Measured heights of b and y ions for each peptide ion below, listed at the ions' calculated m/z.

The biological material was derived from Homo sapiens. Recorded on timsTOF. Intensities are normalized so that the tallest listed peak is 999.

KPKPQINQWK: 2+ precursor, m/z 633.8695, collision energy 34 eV
354.250[782] "b3"
575.294[901] "y4"
692.445[304] "b6"
806.488[782] "b7"
816.436[793] "y6"
913.489[358] "y7"
934.547[423] "b8"
1041.584[652] "y8"
1120.626[999] "b9"
1138.637[532] "y9"

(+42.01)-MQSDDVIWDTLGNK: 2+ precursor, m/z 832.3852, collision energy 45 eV
261.156[700] "y2"
302.117[174] "b2"
318.177[759] "y3"
389.149[999] "b3"
431.261[299] "y4"
532.309[748] "y5"
619.203[550] "b5"
647.336[485] "y6"
718.271[383] "b6"
833.415[646] "y7"
946.499[455] "y8"
1017.435[180] "b8"
1045.568[359] "y9"
1160.595[221] "y10"
1275.622[413] "y11"
1362.654[54] "y12"

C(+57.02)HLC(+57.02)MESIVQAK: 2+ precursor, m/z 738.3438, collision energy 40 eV
298.097[569] "b2"
346.208[999] "y3"
411.181[745] "b3"
445.277[715] "y4"
558.361[692] "y5"
571.212[546] "b4"
645.393[569] "y6"
702.252[707] "b5"
774.436[384] "y7"
831.295[815] "b6"
905.476[254] "y8"
918.327[484] "b7"
1065.507[515] "y9"
1130.479[292] "b9"
1178.591[592] "y10"
1258.538[269] "b10"

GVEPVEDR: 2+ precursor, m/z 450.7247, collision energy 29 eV
290.146[520] "y2"
419.188[479] "y3"
482.261[552] "b5"
611.304[458] "b6"
726.330[999] "b7"
744.352[342] "y6"
843.421[179] "y7"